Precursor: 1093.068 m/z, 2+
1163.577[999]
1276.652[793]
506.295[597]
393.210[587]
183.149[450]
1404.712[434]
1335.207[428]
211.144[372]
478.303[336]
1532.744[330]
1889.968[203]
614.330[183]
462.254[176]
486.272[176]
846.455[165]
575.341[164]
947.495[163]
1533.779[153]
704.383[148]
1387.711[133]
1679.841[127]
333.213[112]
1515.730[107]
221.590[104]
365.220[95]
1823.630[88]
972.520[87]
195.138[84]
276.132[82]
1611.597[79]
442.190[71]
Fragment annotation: y3 +SVK at 333.21; y4 +E at 462.25; y5 +I at 575.34; y6 +E at 704.38; y8 +AA at 846.46; y9 +T at 947.50; y11 +SE at 1163.58; y12 +L at 1276.65; y13 +Q at 1404.71; y14 +Q at 1532.74; y15 +F at 1679.84; y17 +PL at 1889.97; b4 at 393.21; b5 +L at 506.30; y13-NH3 at 1387.71; y14-NH3 at 1515.73; a5 at 478.30; PL-CO internal at 183.15; PL internal at 211.14; FQ internal at 276.13; PLFQ internal at 486.27; PLFQQ internal at 614.33
Leading candidate: [-17.0265]-QIAPLFQQLSETAAEIESVK
Estimated confidence: confident
Mods: cyclisation to pyroglutamate on the N-terminus
Elemental formula: C98H157N23O33
Theoretical neutral mass: 2184.1314 Da
Share of listed intensity explained: 85%
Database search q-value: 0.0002
Observed mass: 2184.121 Da
Stretches of unproven order: Q1-A3, S10-E11, S18-K20

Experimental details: Taxon: Verticillium dahliae JR2. Conditions of this sample: strain: JR2; material: mycelium; medium: potato dextrose medium; time: 72 h growth; extract: GFP-Trap affinity pull-down. The protease used was trypsin. Data acquired on Q Exactive HF. These are deconvoluted peaks, so an ion of higher charge, the precursor included, can appear at its 1+ m/z.